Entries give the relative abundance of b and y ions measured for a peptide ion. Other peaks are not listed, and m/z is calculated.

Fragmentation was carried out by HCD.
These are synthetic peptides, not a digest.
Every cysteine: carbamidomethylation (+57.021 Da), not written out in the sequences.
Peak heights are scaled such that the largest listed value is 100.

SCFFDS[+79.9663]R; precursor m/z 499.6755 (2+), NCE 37
175.1190 100 y1+
248.0699 64 b2+
604.2126 7 y4+
751.2811 6 y5+

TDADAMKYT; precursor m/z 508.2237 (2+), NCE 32
120.0655 17 y1+
217.0819 100 b2+
283.1288 11 y2+
288.1190 11 b3+
403.1460 8 b4+
411.2238 30 y3+
474.1831 7 b5+
542.2643 11 y4+
605.2236 4 b6+
613.3014 13 y5+
728.3284 14 y6+
799.3655 17 y7+
896.3818 4 b8+
914.3924 6 y8+

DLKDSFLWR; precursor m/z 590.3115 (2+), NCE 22
175.1190 6 y1+
229.1183 4 b2+
357.2133 4 b3+
361.1983 6 y2+
472.2402 10 b4+
474.2823 4 y3+
476.2560 75 y7++
532.7980 100 y8++
559.2722 3 b5+
621.3508 4 y4+
706.3406 1 b6+
708.3828 14 y5+
819.4247 3 b7+
823.4097 40 y6+
951.5047 10 y7+
1005.5040 3 b8+

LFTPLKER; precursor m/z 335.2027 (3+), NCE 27
175.1190 14 y1+
261.1598 2 b2+
273.1739 3 y4++
304.1616 8 y2+
321.7003 100 y5++
372.2242 31 y6++
432.2565 28 y3+
445.7584 9 y7++
545.3406 27 y4+
642.3933 88 y5+
743.4410 2 y6+

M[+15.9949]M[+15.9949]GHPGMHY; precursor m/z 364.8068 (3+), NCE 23
182.0812 21 y1+
245.0829 10 b4++
295.0781 5 b2+
302.6310 100 y5++
319.1401 4 y2+
352.0995 3 b3+
399.6712 30 y7++
450.1806 3 y3+
456.1697 10 b8++
473.1889 20 y8++
489.1584 15 b4+
507.2020 10 y4+
604.2548 25 y5+
774.2732 3 b7+

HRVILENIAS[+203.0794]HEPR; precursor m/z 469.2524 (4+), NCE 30
175.1190 4 y1+
197.1215 2 b3++
253.6635 9 b4++
269.6403 16 y4++
272.1717 58 y2+
294.1673 3 b2+
310.2056 13 b5++
374.7269 21 b6++
393.2357 3 b3+
401.2143 12 y3+
431.7483 100 b7++
488.2903 21 b8++
506.3198 12 b4+
523.8089 9 b9++
538.2732 21 y4+
619.4039 7 b5+
748.4464 14 b6+
862.4894 44 b7+
975.5734 4 b8+
1046.6106 4 b9+